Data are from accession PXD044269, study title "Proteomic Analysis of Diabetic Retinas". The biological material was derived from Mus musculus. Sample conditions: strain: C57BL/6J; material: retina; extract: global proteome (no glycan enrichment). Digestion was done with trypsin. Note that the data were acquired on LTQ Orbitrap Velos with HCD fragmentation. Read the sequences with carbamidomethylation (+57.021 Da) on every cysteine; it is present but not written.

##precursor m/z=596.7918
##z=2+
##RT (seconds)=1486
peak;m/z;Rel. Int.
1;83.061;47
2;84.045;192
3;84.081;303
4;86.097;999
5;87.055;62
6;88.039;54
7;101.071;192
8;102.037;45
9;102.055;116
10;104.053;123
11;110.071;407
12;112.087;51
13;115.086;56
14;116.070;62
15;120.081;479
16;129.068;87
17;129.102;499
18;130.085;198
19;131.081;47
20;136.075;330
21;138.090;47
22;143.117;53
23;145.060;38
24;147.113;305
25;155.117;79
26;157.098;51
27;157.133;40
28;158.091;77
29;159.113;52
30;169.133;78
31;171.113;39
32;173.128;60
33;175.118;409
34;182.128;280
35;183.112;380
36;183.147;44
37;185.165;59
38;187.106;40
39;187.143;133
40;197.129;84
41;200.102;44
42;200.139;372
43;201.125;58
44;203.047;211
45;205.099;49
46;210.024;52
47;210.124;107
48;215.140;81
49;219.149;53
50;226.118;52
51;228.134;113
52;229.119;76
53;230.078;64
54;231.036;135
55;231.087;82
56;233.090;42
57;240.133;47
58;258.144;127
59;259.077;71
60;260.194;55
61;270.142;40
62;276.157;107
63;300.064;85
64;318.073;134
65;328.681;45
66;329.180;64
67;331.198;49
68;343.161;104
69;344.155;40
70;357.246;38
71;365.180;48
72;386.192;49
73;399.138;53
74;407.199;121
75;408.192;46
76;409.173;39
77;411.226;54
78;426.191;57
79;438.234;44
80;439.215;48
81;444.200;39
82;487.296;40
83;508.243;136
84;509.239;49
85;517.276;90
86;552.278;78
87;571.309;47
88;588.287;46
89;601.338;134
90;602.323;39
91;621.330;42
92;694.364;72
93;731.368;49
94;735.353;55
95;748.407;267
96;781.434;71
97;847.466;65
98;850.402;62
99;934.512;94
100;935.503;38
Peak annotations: 175.118 is y1+ | 487.296 is y4+ | 601.338 is y5+ | 748.407 is y6+ | 847.466 is y7+ | 934.512 is y8+ | 259.077 is b2+ | 158.091 is y1-NH3+ | 84.045 is Imm-Q-NH3 | 86.097 is Imm-L/I | 87.055 is Imm-N | 101.071 is Imm-Q | 104.053 is Imm-M | 112.087 is Imm-R-NH3 | 120.081 is Imm-F
Proposed peptide: M(ox)E(-h2o)SVFNQAIR
Probability correct: 0.55
Other contenders: another sequence or form (0.45)